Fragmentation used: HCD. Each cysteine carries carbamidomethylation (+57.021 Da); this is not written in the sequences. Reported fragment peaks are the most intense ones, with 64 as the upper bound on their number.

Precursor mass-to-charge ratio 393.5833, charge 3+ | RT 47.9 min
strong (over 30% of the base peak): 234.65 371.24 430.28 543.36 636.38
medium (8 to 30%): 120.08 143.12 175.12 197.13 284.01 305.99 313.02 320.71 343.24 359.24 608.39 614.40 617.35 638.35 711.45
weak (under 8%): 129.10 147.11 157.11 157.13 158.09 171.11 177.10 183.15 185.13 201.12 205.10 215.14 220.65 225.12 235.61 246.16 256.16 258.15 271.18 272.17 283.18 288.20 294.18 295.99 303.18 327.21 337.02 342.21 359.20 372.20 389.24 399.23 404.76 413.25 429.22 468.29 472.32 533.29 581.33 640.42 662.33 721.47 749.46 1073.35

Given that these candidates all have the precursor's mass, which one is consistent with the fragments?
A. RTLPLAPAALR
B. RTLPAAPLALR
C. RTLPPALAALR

C (RTLPPALAALR).

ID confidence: near certain
Annotated peaks: 371.24: b3, 636.38: b6, 430.28: y4, 543.36: y5, 234.65: b4²⁺, 608.39: a6, 359.24: y3, 614.40: y6, 711.45: y7, 175.12: y1, 197.13: int. TL-H2O, 343.24: a3, 283.18: b5²⁺, 185.13: int. AL, 215.14: int. TL, 271.18: y2-NH3, 749.46: b7, 288.20: y2, 468.29: b4, 158.09: y1-NH3, 157.13: int. AL-CO, 413.25: y4-NH3, 256.16: int. ALA, 721.47: a7, 404.76: y8²⁺, 258.15: b2, 157.11: y1-H2O